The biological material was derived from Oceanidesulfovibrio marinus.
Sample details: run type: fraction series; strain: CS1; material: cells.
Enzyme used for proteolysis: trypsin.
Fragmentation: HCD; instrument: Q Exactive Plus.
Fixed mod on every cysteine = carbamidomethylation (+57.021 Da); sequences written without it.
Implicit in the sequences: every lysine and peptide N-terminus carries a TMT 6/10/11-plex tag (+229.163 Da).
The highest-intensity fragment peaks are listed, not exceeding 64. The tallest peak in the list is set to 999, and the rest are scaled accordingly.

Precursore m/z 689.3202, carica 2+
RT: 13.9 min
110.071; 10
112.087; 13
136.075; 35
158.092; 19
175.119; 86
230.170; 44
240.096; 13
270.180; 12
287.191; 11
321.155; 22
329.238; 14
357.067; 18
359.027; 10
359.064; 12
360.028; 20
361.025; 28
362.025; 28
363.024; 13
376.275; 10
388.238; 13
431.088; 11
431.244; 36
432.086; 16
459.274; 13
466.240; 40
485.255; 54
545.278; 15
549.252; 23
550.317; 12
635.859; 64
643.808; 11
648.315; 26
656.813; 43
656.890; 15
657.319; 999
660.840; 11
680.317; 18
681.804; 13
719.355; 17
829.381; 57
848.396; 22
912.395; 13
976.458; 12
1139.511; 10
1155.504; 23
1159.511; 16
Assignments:
- immonium R-NH3, 112.087
- immonium Y, 136.075
- y1-NH3, 158.092
- y1, 175.119
- whole tag, 230.170
- b1, 287.191
- y2-NH3, 321.155
- y3, 466.240
- b3-CH4SO, 485.255
- b3, 549.252
- y5-H2O, 648.315
- parent-CH4SO++, 657.319
- parent-H2O++, 680.317
- b5-CH4SO, 719.355
- y6, 829.381
- b6-CH4SO, 848.396
- b6, 912.395
- b7-CH4SO, 976.458
- b8-CH4SO, 1139.511
Putative IDs: {"GM[Oxidation]DYAEQYR": 0.98}
PTMs: oxidation on M2
Formula: C56[13C]4H89N14[15N]O20S
Calculated monoisotopic mass: 1376.6234 Da
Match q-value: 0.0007
Order not fixed by the main ion series: M2-D3, Y4-E6, Q7-Y8